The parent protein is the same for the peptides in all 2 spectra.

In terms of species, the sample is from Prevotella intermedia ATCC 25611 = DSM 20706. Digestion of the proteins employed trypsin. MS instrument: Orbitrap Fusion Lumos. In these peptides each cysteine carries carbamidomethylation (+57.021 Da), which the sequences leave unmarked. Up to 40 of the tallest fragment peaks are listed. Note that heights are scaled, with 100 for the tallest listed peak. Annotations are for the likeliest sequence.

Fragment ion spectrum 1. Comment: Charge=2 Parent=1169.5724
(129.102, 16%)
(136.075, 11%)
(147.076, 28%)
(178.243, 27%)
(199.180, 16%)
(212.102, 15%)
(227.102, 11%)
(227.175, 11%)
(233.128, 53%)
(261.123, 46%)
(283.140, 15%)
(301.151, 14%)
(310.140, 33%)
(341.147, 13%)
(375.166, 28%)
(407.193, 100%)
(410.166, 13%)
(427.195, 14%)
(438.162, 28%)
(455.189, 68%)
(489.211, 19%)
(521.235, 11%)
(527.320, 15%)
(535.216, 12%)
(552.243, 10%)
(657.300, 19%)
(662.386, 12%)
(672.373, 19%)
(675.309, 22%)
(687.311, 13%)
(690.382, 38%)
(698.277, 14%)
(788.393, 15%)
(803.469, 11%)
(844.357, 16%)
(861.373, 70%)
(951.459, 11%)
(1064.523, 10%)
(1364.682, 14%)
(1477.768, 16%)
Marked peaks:
147.076,y1
310.140,y2
407.193,y3
521.235,y4
861.373,y7
227.175,b2
527.320,b5
690.382,b6
1364.682,b12
1477.768,b13
672.373,b6-H2O
199.180,a2
662.386,a6
212.102,int PN
227.102,int PE
233.128,int YP-CO
261.123,int YP
301.151,int DGK
341.147,int PEN
375.166,int YPN
455.189,int PENN
489.211,int PNYN
552.243,int PENNP
675.309,int PNYNSV
136.075,immonium Y
Ranking:
1) LIDGKYPNYNSVIPENNPYQ: 99%

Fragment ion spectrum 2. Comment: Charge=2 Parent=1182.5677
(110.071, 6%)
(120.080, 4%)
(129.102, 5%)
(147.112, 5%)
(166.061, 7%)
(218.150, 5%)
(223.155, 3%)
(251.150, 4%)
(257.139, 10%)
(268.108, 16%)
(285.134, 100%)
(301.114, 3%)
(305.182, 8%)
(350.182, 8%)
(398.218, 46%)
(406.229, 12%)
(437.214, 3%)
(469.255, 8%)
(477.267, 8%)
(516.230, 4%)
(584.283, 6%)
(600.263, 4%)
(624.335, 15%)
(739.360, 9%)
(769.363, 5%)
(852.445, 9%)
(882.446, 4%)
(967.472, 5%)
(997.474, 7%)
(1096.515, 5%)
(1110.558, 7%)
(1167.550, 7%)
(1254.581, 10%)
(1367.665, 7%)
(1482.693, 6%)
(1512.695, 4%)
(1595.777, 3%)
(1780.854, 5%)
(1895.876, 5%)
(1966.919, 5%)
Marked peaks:
147.112,y1
218.150,y2
305.182,y3
406.229,y4
477.267,y5
624.335,y6
739.360,y7
852.445,y8
967.472,y9
1096.515,y10
1167.550,y11
1254.581,y12
1367.665,y13
1482.693,y14
1595.777,y15
1780.854,y17
1895.876,y18
1966.919,y19
285.134,b2
398.218,b3
469.255,b4
584.283,b5
769.363,b7
882.446,b8
997.474,b9
1110.558,b10
1512.695,b14
129.102,y1-H2O
257.139,a2
223.155,int HI-CO
251.150,int HI
301.114,int N(deam)GQ
437.214,int HIAN(deam)
110.071,immonium H
120.080,immonium F
Ranking:
1) FHIAN(deam)GQLDLSAEDIDFATSAK: 99%

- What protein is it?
  Beta sliding clamp (dnaN, A0A2D3N9J5).

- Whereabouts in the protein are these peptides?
  LIDGKYPNYNSVIPENNPYQ (238-257), FHIANGQLDLSAEDIDFATSAK (285-306).

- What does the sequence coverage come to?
  covered=42; length=374 residues; coverage=11%